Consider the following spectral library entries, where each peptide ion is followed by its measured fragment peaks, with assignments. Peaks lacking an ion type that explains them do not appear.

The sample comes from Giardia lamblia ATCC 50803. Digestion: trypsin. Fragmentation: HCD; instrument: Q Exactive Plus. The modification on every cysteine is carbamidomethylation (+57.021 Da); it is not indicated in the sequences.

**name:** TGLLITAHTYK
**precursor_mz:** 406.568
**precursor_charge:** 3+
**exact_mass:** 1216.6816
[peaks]
mz[946.54]=3 = y8
mz[833.45]=8 = y7
mz[720.37]=21 = y6
mz[702.36]=2 = y6-H2O
mz[619.32]=5 = y5
mz[548.28]=3 = y4
mz[530.27]=2 = y4-H2O
mz[473.77]=3 = y8²⁺
mz[417.23]=4 = y7²⁺
mz[360.69]=3 = y6²⁺
mz[310.15]=2 = int. TAH
mz[284.20]=6 = int. GLL
mz[272.16]=4 = b3
mz[265.64]=2 = y4-H2O²⁺
mz[239.11]=2 = int. HT
mz[227.17]=9 = int. LL
mz[215.14]=3 = int. IT
mz[199.18]=29 = int. LL-CO
mz[197.13]=5 = int. IT-H2O
mz[187.14]=2 = int. IT-CO
mz[171.11]=6 = int. GL
mz[159.08]=12 = b2
mz[147.11]=10 = y1
mz[143.12]=9 = int. GL-CO
mz[136.08]=9 = immonium Y
mz[131.08]=10 = a2
mz[130.09]=5 = y1-NH3
mz[129.10]=13 = y1-H2O
mz[110.07]=7 = immonium H
mz[86.10]=100 = immonium L/I
ID confidence: 0.99